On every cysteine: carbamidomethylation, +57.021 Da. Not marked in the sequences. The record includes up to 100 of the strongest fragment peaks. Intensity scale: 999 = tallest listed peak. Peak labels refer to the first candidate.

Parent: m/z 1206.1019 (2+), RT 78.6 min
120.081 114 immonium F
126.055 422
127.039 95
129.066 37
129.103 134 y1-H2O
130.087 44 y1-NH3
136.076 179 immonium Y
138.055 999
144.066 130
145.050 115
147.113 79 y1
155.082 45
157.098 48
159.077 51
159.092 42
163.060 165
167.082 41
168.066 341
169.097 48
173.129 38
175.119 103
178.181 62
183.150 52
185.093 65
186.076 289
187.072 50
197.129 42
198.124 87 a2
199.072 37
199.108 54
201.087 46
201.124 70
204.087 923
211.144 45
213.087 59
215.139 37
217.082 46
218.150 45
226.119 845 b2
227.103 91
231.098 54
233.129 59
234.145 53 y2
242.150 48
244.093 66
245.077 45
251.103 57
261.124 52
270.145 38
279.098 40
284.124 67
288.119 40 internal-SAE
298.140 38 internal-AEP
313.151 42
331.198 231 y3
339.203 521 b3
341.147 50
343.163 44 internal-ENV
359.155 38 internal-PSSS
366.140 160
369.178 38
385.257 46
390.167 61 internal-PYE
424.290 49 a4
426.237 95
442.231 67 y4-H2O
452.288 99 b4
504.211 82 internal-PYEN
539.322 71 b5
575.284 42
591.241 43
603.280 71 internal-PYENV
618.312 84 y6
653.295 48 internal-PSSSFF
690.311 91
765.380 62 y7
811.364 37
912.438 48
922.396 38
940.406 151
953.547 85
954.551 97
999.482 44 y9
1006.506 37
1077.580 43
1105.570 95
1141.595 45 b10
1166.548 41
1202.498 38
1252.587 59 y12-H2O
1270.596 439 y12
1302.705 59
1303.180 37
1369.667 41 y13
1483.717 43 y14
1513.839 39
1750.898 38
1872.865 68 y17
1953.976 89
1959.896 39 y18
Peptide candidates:
1) PQIISPYENVPSSSFFSAEPSK | high, 99%
Formula: C110H163N25O36
Theoretical neutral mass: 2410.1693 Da
Share of listed intensity explained: 36%
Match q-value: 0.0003
Protein: Ankyrin-2 (Ank2, Q8C8R3)
Residues: 2879-2900
Taxon: Mus musculus
Cleavage: one end was not made by the enzyme
Order not fixed by the main ion series: P1-Q2, P6-E8, P11-S13, S14-F15, S17-E19

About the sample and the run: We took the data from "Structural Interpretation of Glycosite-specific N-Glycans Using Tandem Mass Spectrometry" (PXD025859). Recorded for this sample: organism: Mus musculus; material: brain; treatment: sialidase. Proteolytic enzyme: trypsin. The instrument in this experiment was Orbitrap Fusion Lumos; ions were fragmented by HCD.